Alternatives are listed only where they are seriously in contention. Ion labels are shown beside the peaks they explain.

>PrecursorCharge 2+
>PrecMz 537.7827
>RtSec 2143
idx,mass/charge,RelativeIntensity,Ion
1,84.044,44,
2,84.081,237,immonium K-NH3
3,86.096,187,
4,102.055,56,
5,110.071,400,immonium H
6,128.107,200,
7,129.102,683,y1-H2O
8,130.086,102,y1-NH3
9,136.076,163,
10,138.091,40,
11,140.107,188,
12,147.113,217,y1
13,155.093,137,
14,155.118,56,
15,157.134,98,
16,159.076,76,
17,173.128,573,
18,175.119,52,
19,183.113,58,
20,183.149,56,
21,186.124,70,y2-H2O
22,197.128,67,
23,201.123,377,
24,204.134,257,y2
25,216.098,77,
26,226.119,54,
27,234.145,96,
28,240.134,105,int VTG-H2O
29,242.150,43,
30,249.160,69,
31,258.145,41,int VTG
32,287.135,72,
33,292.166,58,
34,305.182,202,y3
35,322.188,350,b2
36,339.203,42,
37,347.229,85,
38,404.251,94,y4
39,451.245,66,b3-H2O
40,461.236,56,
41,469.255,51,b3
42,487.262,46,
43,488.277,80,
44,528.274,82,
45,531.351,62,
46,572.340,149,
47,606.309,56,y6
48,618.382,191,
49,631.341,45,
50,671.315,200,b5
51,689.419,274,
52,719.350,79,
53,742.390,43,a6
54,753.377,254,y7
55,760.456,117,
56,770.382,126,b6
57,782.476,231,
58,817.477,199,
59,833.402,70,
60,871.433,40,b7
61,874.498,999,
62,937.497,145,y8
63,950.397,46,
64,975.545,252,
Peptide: HK[Propionyl]FSDVTGK
Probability: 90%
Mods: propionylation on K2; Chemical formula: C48H75N13O15; Calculated monoisotopic mass: 1073.5506 Da; Explained intensity: 38%; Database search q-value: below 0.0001; Neutral mass: 1073.551 Da

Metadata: Species in the dataset: Escherichia coli and Homo sapiens. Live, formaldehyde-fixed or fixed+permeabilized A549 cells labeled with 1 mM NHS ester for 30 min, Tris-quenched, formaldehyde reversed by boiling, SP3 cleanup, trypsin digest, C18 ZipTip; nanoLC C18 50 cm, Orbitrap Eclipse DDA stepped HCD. Experimental condition: strain: A549; material: cells; treatment: no fixation; dose: 1 mM labeling reagent; time: 30 min labeling; medium: Ham's F-12K with 10% FBS. Proteolysis was carried out with trypsin. Measured on Orbitrap Eclipse (HCD).